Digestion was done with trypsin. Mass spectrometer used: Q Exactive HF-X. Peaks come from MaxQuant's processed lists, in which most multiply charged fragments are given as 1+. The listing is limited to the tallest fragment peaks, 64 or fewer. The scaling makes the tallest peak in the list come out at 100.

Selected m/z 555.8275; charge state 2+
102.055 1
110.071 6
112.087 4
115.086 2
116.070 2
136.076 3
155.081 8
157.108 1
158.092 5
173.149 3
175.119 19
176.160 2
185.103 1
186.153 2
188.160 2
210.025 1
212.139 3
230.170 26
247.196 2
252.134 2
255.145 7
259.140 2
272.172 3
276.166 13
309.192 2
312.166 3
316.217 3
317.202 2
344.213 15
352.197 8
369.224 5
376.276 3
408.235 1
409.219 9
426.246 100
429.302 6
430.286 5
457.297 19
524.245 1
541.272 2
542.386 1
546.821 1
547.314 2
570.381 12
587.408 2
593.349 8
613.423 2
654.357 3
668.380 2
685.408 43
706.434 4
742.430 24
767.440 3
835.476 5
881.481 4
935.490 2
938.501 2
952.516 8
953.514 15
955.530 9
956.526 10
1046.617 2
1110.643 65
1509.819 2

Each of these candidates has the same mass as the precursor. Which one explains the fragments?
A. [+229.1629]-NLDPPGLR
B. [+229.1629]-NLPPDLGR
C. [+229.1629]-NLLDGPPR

C ([+229.1629]-NLLDGPPR).

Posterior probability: 99%
Matched peaks:
* 112.09 = R-17 immonium
* 155.08 = GP internal
* 157.11 = y1-18
* 158.09 = y1-17
* 175.12 = y1
* 230.17 = cleaved tag
* 252.13 = GPP internal
* 255.15 = y2-17
* 272.17 = y2
* 316.22 = a1
* 344.21 = b1
* 352.20 = y3-17
* 369.22 = y3
* 408.24 = y4-18
* 409.22 = y4-17
* 426.25 = y4
* 429.30 = a2
* 457.30 = b2
* 524.25 = y5-17
* 541.27 = y5
* 542.39 = a3
* 546.82 = precursor-18^2
* 547.31 = precursor-17^2
* 570.38 = b3
* 654.36 = y6
* 668.38 = b4-17
* 685.41 = b4
* 742.43 = b5
* 767.44 = y7
* 1110.64 = precursor